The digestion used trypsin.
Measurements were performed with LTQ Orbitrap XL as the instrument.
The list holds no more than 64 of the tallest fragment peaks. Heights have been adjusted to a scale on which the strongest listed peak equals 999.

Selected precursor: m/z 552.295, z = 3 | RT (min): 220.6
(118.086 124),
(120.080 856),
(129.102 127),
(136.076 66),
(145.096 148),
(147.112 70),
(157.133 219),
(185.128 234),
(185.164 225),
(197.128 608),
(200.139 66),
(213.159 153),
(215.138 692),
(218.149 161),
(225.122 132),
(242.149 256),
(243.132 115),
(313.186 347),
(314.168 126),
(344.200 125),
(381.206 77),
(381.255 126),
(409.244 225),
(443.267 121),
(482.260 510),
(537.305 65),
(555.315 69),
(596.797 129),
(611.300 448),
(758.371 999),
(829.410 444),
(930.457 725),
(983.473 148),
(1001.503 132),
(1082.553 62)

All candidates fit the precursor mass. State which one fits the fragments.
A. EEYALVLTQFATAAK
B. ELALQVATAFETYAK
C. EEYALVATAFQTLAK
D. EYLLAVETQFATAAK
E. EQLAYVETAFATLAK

The answer is B.

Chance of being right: 99%
Identified fragments: Imm-F (120.080), y1-H2O (129.102), Imm-Y (136.076), y1 (147.112), LA-CO internal (157.133), LA internal (185.128), y2-H2O (200.139), a2 (215.138), y2 (218.149), b2-H2O (225.122), LQ internal (242.149), b2 (243.132), ALQ internal (313.186), b3 (314.168), y3 (381.206), b4-H2O (409.244), y4 (482.260), b5-H2O (537.305), b5 (555.315), y5 (611.300), y6 (758.371), y7 (829.410), y8 (930.457), y9-H2O (983.473), y9 (1001.503), y10-H2O (1082.553)